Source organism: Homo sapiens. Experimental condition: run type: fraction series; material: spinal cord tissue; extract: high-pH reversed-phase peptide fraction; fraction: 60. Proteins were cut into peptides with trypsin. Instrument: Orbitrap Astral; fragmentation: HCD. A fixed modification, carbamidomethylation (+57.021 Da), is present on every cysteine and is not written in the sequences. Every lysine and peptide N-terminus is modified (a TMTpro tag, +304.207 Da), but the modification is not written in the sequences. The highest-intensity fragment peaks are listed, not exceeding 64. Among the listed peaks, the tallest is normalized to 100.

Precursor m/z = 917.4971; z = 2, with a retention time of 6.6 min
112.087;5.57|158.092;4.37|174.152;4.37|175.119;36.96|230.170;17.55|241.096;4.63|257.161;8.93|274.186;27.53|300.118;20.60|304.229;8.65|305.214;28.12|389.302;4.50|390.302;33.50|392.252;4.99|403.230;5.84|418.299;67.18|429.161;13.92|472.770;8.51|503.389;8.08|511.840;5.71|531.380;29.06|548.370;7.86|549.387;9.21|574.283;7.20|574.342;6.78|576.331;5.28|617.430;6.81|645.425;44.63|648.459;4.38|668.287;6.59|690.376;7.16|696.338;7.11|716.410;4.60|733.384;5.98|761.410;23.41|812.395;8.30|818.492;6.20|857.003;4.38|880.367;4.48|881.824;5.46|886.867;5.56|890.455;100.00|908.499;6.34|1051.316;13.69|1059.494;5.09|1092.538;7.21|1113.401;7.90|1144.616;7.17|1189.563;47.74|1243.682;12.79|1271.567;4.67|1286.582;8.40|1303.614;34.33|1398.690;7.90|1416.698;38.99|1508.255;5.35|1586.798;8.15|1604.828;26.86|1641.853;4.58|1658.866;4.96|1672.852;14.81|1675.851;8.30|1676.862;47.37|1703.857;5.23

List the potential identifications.
- LINPSDEAVSTEVR (99%)

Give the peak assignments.
175.12 = y1; 274.19 = y2; 403.23 = y3; 690.38 = y6; 761.41 = y7; 890.46 = y8; 1189.56 = y11; 1303.61 = y12; 1416.70 = y13; 418.30 = b1; 531.38 = b2; 645.43 = b3; 1144.62 = b8; 1243.68 = b9; 158.09 = y1-NH3; 257.16 = y2-NH3; 574.28 = y5-NH3; 1286.58 = y12-NH3; 1398.69 = y13-H2O; 1641.85 = b13-H2O; 390.30 = a1; 503.39 = a2; 617.43 = a3; 908.50 = p-H2O++; 300.12 = int. PSD; 429.16 = int. PSDE; 112.09 = imm. R-NH3; 305.21 = whole tag

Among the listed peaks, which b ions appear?
b1, b2, b3, b8 and b9.

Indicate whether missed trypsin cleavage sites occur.
It has none.

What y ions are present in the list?
y1, y2, y3, y6, y7, y8, y11, y12 and y13.